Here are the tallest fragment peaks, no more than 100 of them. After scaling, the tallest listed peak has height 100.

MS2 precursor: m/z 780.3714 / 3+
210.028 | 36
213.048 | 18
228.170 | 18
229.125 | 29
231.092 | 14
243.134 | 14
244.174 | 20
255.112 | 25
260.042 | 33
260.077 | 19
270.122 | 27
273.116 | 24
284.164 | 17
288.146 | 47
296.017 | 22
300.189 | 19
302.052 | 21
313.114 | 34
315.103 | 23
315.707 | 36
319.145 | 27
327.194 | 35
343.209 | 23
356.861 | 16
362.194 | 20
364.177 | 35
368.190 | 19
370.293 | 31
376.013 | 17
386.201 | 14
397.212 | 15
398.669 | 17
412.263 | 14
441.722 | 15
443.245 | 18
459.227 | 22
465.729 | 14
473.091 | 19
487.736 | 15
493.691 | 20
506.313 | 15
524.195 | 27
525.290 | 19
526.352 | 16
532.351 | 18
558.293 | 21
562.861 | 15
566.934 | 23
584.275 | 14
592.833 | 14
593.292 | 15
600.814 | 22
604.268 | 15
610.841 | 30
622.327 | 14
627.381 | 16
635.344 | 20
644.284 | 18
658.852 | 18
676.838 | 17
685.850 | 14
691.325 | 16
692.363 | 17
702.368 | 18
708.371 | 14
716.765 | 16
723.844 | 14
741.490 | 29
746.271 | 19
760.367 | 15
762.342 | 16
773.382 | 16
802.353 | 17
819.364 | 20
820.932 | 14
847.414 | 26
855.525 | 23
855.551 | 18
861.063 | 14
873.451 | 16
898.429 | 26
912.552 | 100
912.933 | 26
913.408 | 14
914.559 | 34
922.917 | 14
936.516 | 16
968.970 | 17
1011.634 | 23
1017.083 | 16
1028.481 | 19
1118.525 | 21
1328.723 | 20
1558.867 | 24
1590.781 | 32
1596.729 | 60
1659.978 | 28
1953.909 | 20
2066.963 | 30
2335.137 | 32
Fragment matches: y14 1596.729 | y16++ 912.933 | y17 1953.909 | y18 2066.963 | b3 273.116 | b4 386.201 | b3-H2O 255.112 | b4-H2O 368.190
Peptide call: NGTIEDIMNNLRQYEGSAEGK
Estimated confidence: 60%
Alternative assignments: other, probability 40%

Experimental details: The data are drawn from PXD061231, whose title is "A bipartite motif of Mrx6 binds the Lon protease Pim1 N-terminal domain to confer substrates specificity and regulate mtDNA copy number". Sampled organism(s): Saccharomyces cerevisiae. Experimental condition: material: mitochondria. The peptides result from digestion with trypsin. The instrument in this experiment was impact II. Multiply charged fragments may be listed at their singly charged m/z, since the data were charge-deconvoluted.